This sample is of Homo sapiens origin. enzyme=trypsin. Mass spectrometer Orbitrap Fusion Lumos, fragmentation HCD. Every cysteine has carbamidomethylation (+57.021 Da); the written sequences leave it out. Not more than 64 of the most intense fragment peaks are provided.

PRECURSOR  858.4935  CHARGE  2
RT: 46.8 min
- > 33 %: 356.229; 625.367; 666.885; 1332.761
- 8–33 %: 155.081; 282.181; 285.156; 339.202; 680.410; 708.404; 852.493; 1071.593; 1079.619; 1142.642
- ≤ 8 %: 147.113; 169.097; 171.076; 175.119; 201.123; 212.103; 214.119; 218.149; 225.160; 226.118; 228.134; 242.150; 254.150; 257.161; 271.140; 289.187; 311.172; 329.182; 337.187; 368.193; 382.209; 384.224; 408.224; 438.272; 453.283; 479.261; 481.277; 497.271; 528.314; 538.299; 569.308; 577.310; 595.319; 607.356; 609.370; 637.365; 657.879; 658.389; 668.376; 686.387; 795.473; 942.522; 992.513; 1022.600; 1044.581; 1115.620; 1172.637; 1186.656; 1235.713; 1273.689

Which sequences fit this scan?
GGLGVPGVGGLGGIPPAAAAK
Conf.: confident
Other possibilities: none found

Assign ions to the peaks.
y1 (147.113), internal-PG (155.081), internal-PA (169.097), y2-NH3 (201.123), internal-GVG (214.119), y2 (218.149), b3 (228.134), internal-GVP (254.150), a4 (257.161), internal-GVGG (271.140), b4 (285.156), y3 (289.187), internal-GVPG (311.172), internal-PPAA (337.187), a5 (356.229), internal-PGVGG (368.193), internal-PAAAA (382.209), b5 (384.224), internal-PPAAA (408.224), a6 (453.283), internal-PPAAAA (479.261), b6 (481.277), y6 (528.314), b7 (538.299), a8 (609.370), y7 (625.367), b8 (637.365), y16(2+) (666.885), y9 (795.473), y10 (852.493), y12 (1022.600), y13 (1079.619), y15 (1235.713), y16 (1332.761)

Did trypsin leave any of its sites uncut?
It has none.

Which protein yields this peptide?
Elastin (ELN, P15502), residues 715 to 735.

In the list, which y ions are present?
y1, y2, y3, y6, y7, y9, y10, y12, y13, y15 and y16.

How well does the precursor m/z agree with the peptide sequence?
Taking 858.4938 as the calculated m/z, the error equals -0.3 ppm.